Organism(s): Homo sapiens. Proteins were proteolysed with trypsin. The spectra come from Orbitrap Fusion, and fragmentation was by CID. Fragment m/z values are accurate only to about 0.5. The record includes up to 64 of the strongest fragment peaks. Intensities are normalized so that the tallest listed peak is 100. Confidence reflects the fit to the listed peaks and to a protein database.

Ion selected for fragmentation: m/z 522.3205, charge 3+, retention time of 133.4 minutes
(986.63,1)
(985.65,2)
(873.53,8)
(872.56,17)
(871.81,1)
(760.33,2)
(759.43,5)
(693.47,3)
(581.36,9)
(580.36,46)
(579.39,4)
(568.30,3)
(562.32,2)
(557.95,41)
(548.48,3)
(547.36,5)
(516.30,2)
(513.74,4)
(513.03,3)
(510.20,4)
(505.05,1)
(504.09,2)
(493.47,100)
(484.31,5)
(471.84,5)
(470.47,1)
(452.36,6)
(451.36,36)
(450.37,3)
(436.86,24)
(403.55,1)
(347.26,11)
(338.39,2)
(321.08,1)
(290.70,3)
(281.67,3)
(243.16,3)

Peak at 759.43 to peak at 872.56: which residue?
The gap equals 113.13 and corresponds to leucine or isoleucine (L/I), which has a residue mass of 113.08.

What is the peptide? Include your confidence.
1. (tmtpro)-EIPDLLEK(tmtpro)	secure, 99%

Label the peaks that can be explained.
290.70 [y(2)(2+)]; 347.26 [y(3)(2+)]; 436.86 [b(5)(2+)]; 451.36 [y(1)]; 484.31 [b(6)-H2O(2+)]; 493.47 [b(6)(2+)]; 547.36 [b(2)]; 548.48 [b(2) isotope]; 557.95 [b(7)(2+)]; 562.32 [y(2)-H2O]; 580.36 [y(2)]; 581.36 [y(2) isotope]; 693.47 [y(3)]; 759.43 [b(4)]; 760.33 [b(4) isotope]; 872.56 [b(5)]; 873.53 [b(5) isotope]; 985.65 [b(6)]; 986.63 [b(6) isotope]

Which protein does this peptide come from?
Receptor tyrosine-protein kinase erbB-2 (ERBB2, P04626), residues 930 to 937; the same sequence is also encoded elsewhere (other genes: 1).